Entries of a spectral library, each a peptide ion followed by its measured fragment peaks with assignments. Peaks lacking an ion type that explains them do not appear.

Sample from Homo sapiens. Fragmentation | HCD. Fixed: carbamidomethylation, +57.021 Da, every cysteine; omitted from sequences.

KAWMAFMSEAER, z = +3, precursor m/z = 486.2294
120.081 [489] F immonium
158.093 [45] y1-NH3
159.092 [31] W immonium
173.092 [21] internal EA-CO
175.119 [217] y1
189.087 [60] internal SE-CO
199.072 [19] internal SE-H2O
200.140 [22] b2
201.087 [38] internal EA
217.082 [78] internal SE
230.129 [17] internal AW-CO
258.124 [55] internal AW
287.135 [50] y2-NH3
288.117 [32] internal SEA
290.132 [26] internal WM-CO
304.162 [51] y2
318.128 [38] internal WM
350.154 [26] internal MAF
358.173 [44] y3-NH3
368.209 [18] b3-H2O
375.199 [373] y3
386.219 [37] b3
389.165 [115] internal AWM
460.202 [36] internal AWMA
504.242 [237] y4
517.260 [96] b4
536.233 [37] y9(2+)
560.302 [29] a5
571.270 [19] b5-NH3
573.263 [47] y5-H2O
588.297 [300] b5
591.274 [999] y5
704.304 [80] y6-H2O
707.372 [54] a6
717.355 [21] b6-H2O
722.314 [289] y6
735.365 [349] b6
851.371 [27] y7-H2O
866.406 [34] b7
869.381 [57] y7
How sure: 99%